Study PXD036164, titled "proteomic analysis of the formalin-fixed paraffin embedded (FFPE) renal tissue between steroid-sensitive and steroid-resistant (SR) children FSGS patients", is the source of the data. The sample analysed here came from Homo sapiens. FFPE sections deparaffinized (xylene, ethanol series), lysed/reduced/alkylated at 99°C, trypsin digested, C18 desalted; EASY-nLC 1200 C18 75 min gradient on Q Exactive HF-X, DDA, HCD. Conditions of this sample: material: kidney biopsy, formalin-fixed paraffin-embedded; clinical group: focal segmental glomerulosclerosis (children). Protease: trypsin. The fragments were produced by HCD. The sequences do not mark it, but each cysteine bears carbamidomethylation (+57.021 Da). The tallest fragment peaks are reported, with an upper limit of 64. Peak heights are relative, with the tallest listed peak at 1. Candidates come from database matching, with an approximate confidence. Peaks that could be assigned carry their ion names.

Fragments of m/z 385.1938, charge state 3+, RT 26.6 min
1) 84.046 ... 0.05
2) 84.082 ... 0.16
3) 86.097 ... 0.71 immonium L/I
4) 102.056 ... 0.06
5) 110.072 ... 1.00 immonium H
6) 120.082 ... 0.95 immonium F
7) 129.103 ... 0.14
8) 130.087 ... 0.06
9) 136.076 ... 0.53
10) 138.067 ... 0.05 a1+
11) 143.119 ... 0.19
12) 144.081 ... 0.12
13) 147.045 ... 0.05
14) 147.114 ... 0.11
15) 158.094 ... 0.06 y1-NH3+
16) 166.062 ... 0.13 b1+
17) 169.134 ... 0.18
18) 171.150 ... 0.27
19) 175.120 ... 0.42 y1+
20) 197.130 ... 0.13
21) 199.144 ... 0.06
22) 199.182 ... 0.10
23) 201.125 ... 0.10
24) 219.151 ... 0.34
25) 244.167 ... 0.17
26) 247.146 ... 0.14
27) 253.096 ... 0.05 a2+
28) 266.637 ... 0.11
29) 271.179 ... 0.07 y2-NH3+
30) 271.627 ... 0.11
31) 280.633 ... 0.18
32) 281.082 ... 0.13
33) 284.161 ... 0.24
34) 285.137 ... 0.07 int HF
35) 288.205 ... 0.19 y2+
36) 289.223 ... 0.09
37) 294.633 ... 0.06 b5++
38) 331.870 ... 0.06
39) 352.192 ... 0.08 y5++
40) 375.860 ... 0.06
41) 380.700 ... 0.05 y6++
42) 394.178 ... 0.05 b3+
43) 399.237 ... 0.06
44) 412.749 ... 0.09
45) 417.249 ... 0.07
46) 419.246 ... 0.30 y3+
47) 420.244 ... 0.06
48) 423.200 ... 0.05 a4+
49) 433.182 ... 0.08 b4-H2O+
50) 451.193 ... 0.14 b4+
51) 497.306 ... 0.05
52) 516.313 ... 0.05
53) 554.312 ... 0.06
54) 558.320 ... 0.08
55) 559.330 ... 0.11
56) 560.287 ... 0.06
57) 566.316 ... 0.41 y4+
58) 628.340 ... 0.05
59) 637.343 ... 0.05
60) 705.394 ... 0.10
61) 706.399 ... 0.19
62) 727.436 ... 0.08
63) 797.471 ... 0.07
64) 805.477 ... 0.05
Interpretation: [+27.9949]-HDLGHFMLR
Posterior probability: 80%
Could also be: none of these 20%